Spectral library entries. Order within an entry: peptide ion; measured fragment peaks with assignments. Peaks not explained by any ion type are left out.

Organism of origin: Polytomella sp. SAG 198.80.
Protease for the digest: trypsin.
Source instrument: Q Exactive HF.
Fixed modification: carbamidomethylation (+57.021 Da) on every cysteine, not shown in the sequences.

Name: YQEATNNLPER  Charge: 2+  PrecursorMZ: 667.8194
(136.08, 108) = Imm-Y
(158.09, 37) = y1-NH3
(175.12, 40) = y1
(292.13, 49) = b2
(384.19, 43) = y3-NH3
(401.21, 122) = y3
(421.17, 38) = b3
(577.28, 46) = y10-H2O++
(628.34, 59) = y5
(742.38, 157) = y6
(843.44, 222) = y7
(914.47, 474) = y8
(1043.51, 999) = y9
(1154.54, 194) = y10-NH3
Certainty: 99%

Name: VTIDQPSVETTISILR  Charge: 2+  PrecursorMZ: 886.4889
(201.12, 16) = b2
(429.23, 14) = b4
(488.32, 12) = y4
(663.36, 19) = y12-H2O++
(803.49, 46) = y7
(932.54, 103) = y8
(1031.60, 27) = y9
(1118.63, 70) = y10
(1215.68, 999) = y11
(1326.71, 56) = y12-NH3
(1343.75, 53) = y12
(1458.76, 114) = y13
Certainty: 99%

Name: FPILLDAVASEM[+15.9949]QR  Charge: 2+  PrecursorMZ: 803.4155
(120.08, 31) = Imm-F
(217.13, 45) = a2
(245.13, 91) = b2
(324.23, 95) = internal PIL
(358.21, 89) = b3
(437.31, 31) = internal PILL
(443.30, 53) = a4
(471.30, 98) = b4
(602.29, 57) = y5-CH4SO
(666.29, 46) = y5
(673.32, 217) = y6-CH4SO
(737.33, 175) = y6
(836.39, 134) = y7
(843.42, 400) = y8-CH4SO
(890.41, 45) = y8-NH3
(907.43, 312) = y8
(958.45, 676) = y9-CH4SO
(1022.45, 437) = y9
(1071.54, 999) = y10-CH4SO
(1135.53, 502) = y10
(1184.62, 865) = y11-CH4SO
(1248.61, 518) = y11
(1297.70, 357) = y12-CH4SO
Certainty: 99%

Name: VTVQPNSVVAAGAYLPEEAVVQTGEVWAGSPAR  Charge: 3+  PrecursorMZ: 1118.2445
(343.21, 29) = y3
(356.14, 82) = internal PEE
(427.18, 120) = internal PEEA
(430.24, 28) = y4
(487.26, 97) = y5
(497.27, 39) = internal PNSVV
(558.30, 115) = y6
(625.32, 55) = internal PEEAVV
(639.33, 29) = b6
(744.38, 274) = y7
(807.43, 78) = b8-H2O
(825.44, 70) = b8
(843.44, 123) = y8
(924.52, 39) = b9
(972.48, 111) = y9
(1029.51, 615) = y10
(1130.56, 589) = y11
(1194.64, 145) = b13
(1240.59, 206) = y12-H2O
(1258.61, 790) = y12
(1357.69, 999) = b14
(1456.73, 205) = y14
(1527.78, 178) = y15
(1882.92, 850) = y18
Certainty: 99%